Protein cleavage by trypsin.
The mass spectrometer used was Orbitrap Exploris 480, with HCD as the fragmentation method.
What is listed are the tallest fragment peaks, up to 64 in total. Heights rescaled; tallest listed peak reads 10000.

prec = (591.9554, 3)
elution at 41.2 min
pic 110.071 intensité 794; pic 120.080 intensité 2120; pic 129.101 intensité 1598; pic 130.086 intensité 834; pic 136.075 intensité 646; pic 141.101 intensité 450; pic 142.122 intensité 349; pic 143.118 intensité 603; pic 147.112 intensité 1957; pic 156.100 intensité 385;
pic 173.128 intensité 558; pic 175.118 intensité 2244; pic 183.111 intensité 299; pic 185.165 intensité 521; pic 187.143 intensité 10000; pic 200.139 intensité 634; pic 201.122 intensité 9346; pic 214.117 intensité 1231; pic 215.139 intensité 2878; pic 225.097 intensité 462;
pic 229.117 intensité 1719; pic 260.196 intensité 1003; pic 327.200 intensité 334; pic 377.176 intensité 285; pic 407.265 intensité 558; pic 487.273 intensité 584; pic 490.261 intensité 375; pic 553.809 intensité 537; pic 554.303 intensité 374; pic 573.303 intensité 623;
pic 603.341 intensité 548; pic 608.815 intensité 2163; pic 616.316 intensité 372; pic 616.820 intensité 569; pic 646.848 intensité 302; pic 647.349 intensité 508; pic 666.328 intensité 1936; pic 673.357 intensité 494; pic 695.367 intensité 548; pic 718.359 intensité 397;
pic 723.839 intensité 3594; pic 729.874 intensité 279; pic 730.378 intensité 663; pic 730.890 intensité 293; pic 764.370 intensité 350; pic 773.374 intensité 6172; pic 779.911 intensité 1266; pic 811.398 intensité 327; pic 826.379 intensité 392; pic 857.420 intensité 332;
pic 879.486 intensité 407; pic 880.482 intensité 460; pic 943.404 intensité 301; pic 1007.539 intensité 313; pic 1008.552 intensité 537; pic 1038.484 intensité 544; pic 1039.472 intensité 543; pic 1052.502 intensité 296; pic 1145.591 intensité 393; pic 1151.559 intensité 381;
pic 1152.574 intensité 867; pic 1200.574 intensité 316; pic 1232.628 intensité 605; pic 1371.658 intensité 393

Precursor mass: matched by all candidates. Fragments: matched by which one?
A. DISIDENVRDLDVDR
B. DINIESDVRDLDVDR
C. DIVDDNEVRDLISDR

C fits best.

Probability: 0.99
Explained peaks: 175.118 y1, 201.122 a2, 229.117 b2, 377.176 y3, 487.273 y8 2+, 490.261 y4, 603.341 y5, 608.815 y10 2+, 666.328 y11 2+, 723.839 y12 2+, 764.370 y13-H2O 2+, 773.374 y13 2+, 1038.484 b9-H2O, 1039.472 b9-NH3